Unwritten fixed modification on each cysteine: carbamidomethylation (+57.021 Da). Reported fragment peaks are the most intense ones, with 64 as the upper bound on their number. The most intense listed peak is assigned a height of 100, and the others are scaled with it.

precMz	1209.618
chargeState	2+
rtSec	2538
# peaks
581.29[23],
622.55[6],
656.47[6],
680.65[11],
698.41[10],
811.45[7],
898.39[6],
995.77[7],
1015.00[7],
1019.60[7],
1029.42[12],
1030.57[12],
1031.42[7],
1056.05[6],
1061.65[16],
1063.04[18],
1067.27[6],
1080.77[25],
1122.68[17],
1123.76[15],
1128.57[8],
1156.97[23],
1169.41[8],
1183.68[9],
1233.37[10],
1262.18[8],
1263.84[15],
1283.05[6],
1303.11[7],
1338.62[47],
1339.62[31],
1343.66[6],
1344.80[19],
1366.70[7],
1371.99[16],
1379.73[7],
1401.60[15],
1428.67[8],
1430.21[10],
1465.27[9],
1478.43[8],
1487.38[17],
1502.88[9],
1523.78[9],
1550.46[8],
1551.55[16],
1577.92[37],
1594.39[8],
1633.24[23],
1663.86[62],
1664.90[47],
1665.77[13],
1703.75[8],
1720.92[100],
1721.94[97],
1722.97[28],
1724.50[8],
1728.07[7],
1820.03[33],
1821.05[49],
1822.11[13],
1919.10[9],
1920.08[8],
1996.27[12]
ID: GIDLTVVGPEVPLVMGMTDAFEK (very high, 99%)
Modified residues: none
Molecular formula: C108H176N24O34S2
Theoretical neutral mass: 2417.2222 Da
Bond coverage: 10 of 22
Species: Eubacterium limosum
Order not shown by the fragments: G1-D3, L4-T5, P9-V11, P12-L13, M17-K23
Peak identities:
1720.92: y16
1721.94: y16 M+1
1663.86: y15
1664.90: y15 M+1
1338.62: y12
1577.92: b16
1820.03: y17
1339.62: y12 M+1
1080.77: b11
581.29: b6-H2O
1029.42: y9
698.41: b7
1502.88: b15-H2O
1919.10: y18
1920.08: y18 M+1
1128.57: y10
1703.75: y16-NH3
1067.27: y20^2+
898.39: y8

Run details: Biological source: Eubacterium limosum. Conditions of this sample: strain: ATCC 8486; material: cells; medium: defined medium with 50 mM proline betaine; treatment: growth substrate proline betaine. Digested with trypsin. The measurements were made on Orbitrap Fusion. Fragment m/z values are accurate only to about 0.5.